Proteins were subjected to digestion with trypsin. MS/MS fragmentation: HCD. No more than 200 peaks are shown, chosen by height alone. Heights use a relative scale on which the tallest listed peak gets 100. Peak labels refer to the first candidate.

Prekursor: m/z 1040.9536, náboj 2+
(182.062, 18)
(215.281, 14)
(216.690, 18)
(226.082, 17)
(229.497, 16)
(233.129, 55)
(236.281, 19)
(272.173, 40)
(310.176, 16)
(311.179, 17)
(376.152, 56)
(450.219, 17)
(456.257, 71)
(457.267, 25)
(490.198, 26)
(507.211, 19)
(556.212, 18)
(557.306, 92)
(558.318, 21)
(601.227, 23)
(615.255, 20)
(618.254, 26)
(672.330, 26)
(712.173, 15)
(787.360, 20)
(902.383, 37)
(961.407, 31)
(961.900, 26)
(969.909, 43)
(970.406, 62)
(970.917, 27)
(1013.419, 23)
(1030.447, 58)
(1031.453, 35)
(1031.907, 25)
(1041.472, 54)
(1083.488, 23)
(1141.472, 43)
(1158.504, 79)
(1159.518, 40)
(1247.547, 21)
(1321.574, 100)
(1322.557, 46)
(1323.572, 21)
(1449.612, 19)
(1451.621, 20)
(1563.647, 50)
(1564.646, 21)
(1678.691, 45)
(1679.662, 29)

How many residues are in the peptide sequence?
Number of residues: 18.

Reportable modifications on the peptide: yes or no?
No, none to report.

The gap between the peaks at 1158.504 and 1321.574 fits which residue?
They sit 163.070 apart, and that matches tyrosine (Y) (residue mass 163.063).

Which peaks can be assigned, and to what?
272.17 is y2+, 456.26 is y4+, 557.31 is y5+, 672.33 is y6+, 787.36 is y7+, 902.38 is y8+, 1030.45 is y9+, 1158.50 is y10+, 1321.57 is y11+, 1449.61 is y12+, 1563.65 is y13+, 1678.69 is y14+, 969.91 is y16++, 1013.42 is y9-NH3+, 507.21 is y9-NH3++, 1141.47 is y10-NH3+, 961.41 is y16-NH3++, 376.15 is internal-PYD, 618.25 is internal-PYDNQ, 961.90 is y16-NH3++ isotope, 970.41 is y16++ isotope, 1031.45 is y9+ isotope, 1564.65 is y13+ isotope

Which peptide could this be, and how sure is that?
AAPYDNQYQQDDDTPSPR
Estimated confidence: confident

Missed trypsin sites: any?
No, none.

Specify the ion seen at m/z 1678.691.
Assignment for m/z 1678.691: y14+, i.e. the last 14 residues (DNQYQQDDDTPSPR), charge 1+.